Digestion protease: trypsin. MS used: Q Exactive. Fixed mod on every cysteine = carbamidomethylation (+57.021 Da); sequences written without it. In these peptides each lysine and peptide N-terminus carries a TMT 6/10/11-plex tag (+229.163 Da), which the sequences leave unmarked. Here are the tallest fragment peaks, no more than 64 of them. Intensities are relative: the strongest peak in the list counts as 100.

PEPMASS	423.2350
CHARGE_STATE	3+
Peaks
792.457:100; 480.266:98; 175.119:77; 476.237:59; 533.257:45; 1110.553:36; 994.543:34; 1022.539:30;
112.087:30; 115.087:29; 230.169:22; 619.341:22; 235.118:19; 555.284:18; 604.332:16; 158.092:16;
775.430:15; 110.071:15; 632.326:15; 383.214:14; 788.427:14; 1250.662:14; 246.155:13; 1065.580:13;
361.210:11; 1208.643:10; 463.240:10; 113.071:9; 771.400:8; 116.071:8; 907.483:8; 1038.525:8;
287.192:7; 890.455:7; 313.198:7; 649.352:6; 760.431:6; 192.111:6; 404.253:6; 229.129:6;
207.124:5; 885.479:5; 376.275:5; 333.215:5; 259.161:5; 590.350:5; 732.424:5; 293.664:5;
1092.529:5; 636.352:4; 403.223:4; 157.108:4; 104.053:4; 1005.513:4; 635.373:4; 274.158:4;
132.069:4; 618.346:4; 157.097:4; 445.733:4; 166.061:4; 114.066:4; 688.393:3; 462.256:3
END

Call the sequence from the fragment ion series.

For the precursor at m/z 423.2350 in charge state 3+, the neutral mass is 1266.683 Da.

y series, read from the C-terminus, starting from water plus a proton (19.018):
y1 175.119: +156.101 = R
y2 246.155: +71.036 = A
y3 383.214: +137.059 = H
y4 480.266: +97.052 = P
y? 792.457: +312.191 = perhaps R + R
y? 907.483: +115.026 = D
What remains between the final y ion and the whole peptide (MH+)? 360.21 = M with the terminal +229.16

The b ladder begins at 1.007 (a proton) and is read from the N-terminus:
b1 361.210: +360.203 = M with the terminal +229.16
b2 476.237: +115.027 = D
b3 533.257: +57.020 = G
b4 632.326: +99.069 = V
b5 788.427: +156.101 = R
b6 885.479: +97.052 = P
b7 1022.539: +137.060 = H
From the last b ion to the whole peptide (MH+ - H2O): 227.14 = perhaps A + R, or L/I + N, or Q + V (order unknown)

The matching sequence is MDGVRPHAR, which has a calculated mass of 1266.682 Da.

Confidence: firm, 99%
Explained peaks:
mz,ion
104.053,imm. M
110.071,imm. H
112.087,imm. R-NH3
157.097,internal GV
157.108,y1-H2O
158.092,y1-NH3
175.119,y1
192.111,y3++
207.124,internal PH-CO
229.129,y2-NH3
230.169,intact tag
235.118,internal PH
246.155,y2
313.198,internal GVR
333.215,a1
361.210,b1
383.214,y3
445.733,y8-NH3++
462.256,y4-H2O
463.240,y4-NH3
476.237,b2
480.266,y4
533.257,b3
604.332,a4
619.341,y5-NH3
632.326,b4
760.431,a5
771.400,b5-NH3
775.430,y7-NH3
788.427,b5
792.457,y7
885.479,b6
890.455,y8-NH3
907.483,y8
994.543,a7
1005.513,b7-NH3
1022.539,b7